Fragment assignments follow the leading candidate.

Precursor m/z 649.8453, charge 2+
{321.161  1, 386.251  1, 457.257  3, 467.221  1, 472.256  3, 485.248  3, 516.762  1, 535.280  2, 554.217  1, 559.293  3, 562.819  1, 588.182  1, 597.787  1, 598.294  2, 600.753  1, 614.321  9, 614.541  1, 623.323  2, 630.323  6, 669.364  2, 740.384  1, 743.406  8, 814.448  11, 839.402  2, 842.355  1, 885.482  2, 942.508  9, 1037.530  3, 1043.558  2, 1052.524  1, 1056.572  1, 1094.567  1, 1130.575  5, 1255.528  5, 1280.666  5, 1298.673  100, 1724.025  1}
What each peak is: b6-18 = 467.221, y4 = 472.256, y5 = 559.293, y13^2+ = 614.321, y6 = 630.323, b8 = 669.364, b9 = 740.384, y7 = 743.406, y8 = 814.448, y9 = 885.482, y10 = 942.508, y11 = 1043.558, y12 = 1130.575, prec = 1298.673
Proposed peptide: APSTGAALASAPER 99%
Elemental formula: C54H91N17O20 | Theoretical neutral mass: 1297.6626 Da | Matched intensity: 80% | Bonds covered: 10 of 13 | Observed mass: 1297.676 Da | Cleavage: one end was not made by the enzyme

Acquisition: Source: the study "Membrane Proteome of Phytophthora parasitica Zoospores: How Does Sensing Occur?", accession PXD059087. Organism(s): Phytophthora nicotianae. Sample details: material: zoospore flagella membrane fraction; time: zoospore stage; medium: V8 liquid medium, then 2% water agar for 7 days, zoospores released in water; extract: membrane-enriched (Mem-PER), SDS-PAGE gel band in-gel tryptic digest. The proteins had been digested by trypsin. Source instrument: timsTOF Pro.